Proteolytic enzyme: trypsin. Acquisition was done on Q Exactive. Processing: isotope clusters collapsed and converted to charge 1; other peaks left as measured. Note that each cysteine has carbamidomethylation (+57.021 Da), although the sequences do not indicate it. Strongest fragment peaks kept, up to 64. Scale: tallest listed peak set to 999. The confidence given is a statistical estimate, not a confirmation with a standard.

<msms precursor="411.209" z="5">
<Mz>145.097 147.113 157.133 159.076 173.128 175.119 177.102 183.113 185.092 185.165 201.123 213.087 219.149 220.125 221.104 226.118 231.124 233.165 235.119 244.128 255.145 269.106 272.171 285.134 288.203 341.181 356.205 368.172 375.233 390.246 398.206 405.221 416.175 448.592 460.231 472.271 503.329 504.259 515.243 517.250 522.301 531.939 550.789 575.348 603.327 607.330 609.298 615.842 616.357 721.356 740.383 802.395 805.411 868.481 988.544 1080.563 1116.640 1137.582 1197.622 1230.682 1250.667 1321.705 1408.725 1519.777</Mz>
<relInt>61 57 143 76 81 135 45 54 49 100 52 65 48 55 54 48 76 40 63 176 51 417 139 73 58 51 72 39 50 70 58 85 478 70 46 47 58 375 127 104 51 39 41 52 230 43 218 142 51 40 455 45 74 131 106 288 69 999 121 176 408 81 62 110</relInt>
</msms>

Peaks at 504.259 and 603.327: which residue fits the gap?
A gap of 99.068 fits valine (V), residue mass 99.068.

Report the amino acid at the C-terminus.
That is arginine (R).

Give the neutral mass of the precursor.
Taking the proton mass 1.00728 off the m/z and then multiplying by 5 gives 2051.009 Da.

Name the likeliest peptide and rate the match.
* MHFVESALGPDKHVTMPR (prob. 99%)

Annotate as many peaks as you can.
{"y10": 1137.58, "b3": 416.18, "y6": 740.38, "b2": 269.11, "y11": 1250.67, "y4": 504.26, "y9": 1080.56, "y5": 603.33, "int. DK": 244.13, "y2": 272.17, "y1": 175.12, "y7": 868.48, "b4": 515.24, "y14-H2O": 1519.78, "int. VT-CO": 173.13, "y12": 1321.71, "int. SA": 159.08, "int. HF": 285.13, "int. PD": 213.09, "y13": 1408.73, "int. GPDK": 398.21, "int. VT-H2O": 183.11, "int. VT": 201.12, "int. PDK": 341.18, "y2-NH3": 255.15, "int. PD-CO": 185.09}

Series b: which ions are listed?
b2, b3 and b4.

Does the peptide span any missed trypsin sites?
Missed cleavage count: 1; located after K12.